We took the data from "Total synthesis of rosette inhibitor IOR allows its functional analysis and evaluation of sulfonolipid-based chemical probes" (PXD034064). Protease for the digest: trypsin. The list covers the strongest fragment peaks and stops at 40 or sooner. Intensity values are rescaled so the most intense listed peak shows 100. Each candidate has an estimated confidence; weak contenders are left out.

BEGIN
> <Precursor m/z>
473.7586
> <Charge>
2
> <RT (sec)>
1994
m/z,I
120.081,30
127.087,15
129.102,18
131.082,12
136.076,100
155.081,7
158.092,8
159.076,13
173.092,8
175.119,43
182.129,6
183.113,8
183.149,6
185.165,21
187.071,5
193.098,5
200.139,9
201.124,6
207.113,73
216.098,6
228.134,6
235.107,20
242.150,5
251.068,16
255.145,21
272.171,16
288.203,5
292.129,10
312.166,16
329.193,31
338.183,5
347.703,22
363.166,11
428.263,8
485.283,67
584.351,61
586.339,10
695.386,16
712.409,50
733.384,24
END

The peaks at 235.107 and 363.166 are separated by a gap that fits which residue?
The spacing comes out at 128.059. That corresponds to glutamine (Q), residue mass 128.059.

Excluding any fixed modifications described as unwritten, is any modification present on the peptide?
No, there is none to report.

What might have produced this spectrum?
1. AYQVGVGPR (99%)

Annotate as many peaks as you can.
mz,ion
127.087,int GP-CO
136.076,imm(Y)
155.081,int GP
158.092,y1-NH3
175.119,y1
200.139,int QV-CO
207.113,a2
228.134,int QV
235.107,b2
255.145,y2-NH3
272.171,y2
292.129,int YQ
312.166,y3-NH3
329.193,y3
363.166,b3
428.263,y4
485.283,y5
584.351,y6
695.386,y7-NH3
712.409,y7

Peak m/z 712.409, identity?
It is y7 at m/z 712.409: the last 7 residues (QVGVGPR), charge 1+.

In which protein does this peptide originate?
Uncharacterized protein (PTSG_01486, F2U0H1, Salpingoeca rosetta), residues 438 to 446.

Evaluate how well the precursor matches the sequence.
theoretical_mz=473.7589; error=-0.6 ppm.

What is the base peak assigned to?
The ion observed at m/z 136.076 is imm(Y). It represents the immonium ion of tyrosine.